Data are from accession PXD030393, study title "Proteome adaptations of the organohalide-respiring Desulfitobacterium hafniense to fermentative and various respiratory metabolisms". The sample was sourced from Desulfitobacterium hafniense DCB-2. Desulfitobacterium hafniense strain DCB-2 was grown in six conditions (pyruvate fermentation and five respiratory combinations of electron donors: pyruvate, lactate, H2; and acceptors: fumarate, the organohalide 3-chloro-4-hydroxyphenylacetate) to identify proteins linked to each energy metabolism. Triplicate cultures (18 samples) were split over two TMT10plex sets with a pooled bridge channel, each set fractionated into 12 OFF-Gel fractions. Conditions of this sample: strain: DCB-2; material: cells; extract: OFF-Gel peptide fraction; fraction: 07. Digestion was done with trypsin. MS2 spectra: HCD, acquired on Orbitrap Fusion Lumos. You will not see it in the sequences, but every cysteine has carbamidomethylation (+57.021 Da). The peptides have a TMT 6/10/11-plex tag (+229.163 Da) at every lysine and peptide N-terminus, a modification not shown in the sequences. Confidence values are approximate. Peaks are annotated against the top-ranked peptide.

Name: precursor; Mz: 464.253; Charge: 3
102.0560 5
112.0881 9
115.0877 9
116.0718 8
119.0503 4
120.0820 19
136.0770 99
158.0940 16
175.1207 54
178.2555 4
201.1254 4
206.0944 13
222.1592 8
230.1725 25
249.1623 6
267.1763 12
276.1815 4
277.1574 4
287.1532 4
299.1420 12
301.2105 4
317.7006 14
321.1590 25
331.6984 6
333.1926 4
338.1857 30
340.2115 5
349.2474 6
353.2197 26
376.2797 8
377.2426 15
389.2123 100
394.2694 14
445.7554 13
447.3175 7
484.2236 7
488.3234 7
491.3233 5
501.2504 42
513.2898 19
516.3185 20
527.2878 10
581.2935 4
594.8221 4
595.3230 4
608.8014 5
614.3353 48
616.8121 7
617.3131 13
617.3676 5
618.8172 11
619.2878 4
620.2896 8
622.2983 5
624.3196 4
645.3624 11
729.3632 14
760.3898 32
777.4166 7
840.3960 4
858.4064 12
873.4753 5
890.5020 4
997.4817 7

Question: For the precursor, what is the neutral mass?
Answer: Take the m/z, subtract 1.00728, multiply what remains by 3, and you get 1389.737 Da.

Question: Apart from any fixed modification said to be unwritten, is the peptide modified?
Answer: No reportable modification.

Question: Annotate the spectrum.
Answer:
  175.1207 y(1) +R
  338.1857 y(2) +Y
  501.2504 y(3) +Y
  614.3353 y(4) +L
  729.3632 y(5) +D
  858.4064 y(6) +E
  377.2426 b(1) +F
  267.1763 b(2)(2+) +R
  331.6984 b(3)(2+) +E
  777.4166 b(4) +D
  389.2123 b(4)(2+)
  890.5020 b(5) +L
  445.7554 b(5)(2+)
  527.2878 b(6)(2+) +Y
  158.0940 y(1)-17
  321.1590 y(2)-17
  484.2236 y(3)-17
  840.3960 y(6)-18
  997.4817 y(7)-17
  516.3185 b(2)-17
  645.3624 b(3)-17
  760.3898 b(4)-17
  873.4753 b(5)-17
  349.2474 a(1)
  249.1623 internal LY-28
  277.1574 internal LY
  102.0560 immonium E
  112.0881 immonium R-17
  120.0820 immonium F
  136.0770 immonium Y
  230.1725 tag ion

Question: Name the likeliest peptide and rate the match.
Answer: FREDLYYR
Reliability: very strong